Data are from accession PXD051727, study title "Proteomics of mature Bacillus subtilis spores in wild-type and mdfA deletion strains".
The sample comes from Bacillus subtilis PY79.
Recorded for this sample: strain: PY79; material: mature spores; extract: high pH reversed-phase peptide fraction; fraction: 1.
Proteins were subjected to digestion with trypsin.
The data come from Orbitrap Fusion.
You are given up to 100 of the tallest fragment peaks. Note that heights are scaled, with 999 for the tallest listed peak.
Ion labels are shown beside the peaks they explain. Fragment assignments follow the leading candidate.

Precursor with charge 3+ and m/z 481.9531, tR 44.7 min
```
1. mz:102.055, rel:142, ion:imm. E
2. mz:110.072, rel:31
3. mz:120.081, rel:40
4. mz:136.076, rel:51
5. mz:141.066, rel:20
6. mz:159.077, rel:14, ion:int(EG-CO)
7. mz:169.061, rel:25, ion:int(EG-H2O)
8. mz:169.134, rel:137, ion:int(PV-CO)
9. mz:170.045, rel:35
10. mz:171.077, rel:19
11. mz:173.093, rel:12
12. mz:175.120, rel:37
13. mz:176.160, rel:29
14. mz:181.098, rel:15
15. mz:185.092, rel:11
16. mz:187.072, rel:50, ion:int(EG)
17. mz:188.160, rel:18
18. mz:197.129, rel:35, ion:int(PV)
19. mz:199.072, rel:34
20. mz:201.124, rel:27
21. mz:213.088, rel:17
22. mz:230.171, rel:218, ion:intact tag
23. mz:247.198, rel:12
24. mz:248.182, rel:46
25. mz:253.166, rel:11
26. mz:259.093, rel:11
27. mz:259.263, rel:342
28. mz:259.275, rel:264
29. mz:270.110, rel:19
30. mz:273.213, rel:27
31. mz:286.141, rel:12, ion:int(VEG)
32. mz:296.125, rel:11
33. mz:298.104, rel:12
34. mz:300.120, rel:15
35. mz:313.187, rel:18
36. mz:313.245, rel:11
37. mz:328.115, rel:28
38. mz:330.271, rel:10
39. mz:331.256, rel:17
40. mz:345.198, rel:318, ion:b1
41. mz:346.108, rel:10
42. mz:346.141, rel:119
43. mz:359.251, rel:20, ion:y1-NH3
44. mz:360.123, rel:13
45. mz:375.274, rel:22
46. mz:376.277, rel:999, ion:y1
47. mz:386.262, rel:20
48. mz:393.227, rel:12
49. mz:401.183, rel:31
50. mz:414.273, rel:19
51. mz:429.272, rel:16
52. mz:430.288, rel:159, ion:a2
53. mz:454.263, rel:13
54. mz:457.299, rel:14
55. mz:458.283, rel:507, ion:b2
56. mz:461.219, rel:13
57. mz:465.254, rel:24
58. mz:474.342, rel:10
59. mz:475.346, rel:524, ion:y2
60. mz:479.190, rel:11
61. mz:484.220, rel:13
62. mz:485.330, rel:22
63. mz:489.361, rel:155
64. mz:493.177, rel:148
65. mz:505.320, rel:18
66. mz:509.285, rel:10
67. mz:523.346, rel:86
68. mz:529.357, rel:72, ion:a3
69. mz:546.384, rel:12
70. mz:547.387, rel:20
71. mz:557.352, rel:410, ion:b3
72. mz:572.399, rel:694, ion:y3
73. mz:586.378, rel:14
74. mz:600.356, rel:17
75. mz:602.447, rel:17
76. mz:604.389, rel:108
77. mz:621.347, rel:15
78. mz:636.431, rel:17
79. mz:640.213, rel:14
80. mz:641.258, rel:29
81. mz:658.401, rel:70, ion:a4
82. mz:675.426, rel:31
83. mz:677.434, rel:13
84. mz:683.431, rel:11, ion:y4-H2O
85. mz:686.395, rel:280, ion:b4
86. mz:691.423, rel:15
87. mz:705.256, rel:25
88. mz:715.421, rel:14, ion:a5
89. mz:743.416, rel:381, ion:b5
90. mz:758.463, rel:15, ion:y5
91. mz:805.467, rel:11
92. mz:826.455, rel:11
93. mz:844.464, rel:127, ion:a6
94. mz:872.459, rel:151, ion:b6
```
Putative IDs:
  (+229.16)-DIVEGEPVK(+229.16), probability 0.99
Chemical formula: C59[13C]8H112N12[15N]2O20 | Precursor error: -0.8 ppm | Bond coverage: 8 of 8 | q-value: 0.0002 | From protein: Dihydroneopterin aldolase (folB, P28823) | Residues: 62-70 | Organism: Bacillus subtilis | Observed mass: 1442.837 Da